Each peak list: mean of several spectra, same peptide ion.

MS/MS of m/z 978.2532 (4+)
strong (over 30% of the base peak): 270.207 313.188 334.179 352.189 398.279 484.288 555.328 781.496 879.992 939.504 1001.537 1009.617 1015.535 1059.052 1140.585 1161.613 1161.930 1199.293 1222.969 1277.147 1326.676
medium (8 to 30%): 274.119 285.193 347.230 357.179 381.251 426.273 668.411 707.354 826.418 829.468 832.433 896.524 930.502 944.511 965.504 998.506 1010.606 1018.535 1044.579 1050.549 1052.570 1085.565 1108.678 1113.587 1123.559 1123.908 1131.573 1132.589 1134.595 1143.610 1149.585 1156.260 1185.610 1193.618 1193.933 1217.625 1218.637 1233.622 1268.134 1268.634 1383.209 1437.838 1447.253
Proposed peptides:
1. AGIALN[Deamidated]DN[Deamidated]FVKLVSWYDNETGYSNKVLDLIAHISK (prob. 0.99)
Modified residues: deamidation on N6 and deamidation on N8 | Chemical formula: C178H273N43O56 | Share of listed intensity explained: 53% | Taxon: Escherichia coli | Order taken from the database: A1-A4, N8-V10, G21-Y22, S23-K25, I33-K35
Matched peaks: SW internal at 274.119, a4 at 285.193, b4 at 313.188, y3 at 347.230, a5 at 398.279, b5 at 426.273, y4 at 484.288, y5 at 555.328, y6 at 668.411, y7 at 781.496, y15 2+ at 829.468, y16 2+ at 879.992, y8 at 896.524, y17 2+ at 944.511, y18 2+ at 1001.537, y9 at 1009.617, y9 isotope at 1010.606, y19-NH3 2+ at 1050.549, y19 2+ at 1059.052, y28 3+ at 1085.565, y10 at 1108.678, y29 3+ at 1123.908, y20-H2O 2+ at 1131.573, y20 2+ at 1140.585, y21 2+ at 1233.622, y22-H2O 2+ at 1268.134, y22-NH3 2+ at 1268.634, y22 2+ at 1277.147, y23 2+ at 1326.676, y24 2+ at 1383.209, y13 at 1437.838, y25 2+ at 1447.253

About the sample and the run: The biological source of the sample is Escherichia coli. Acquired with HCD fragmentation.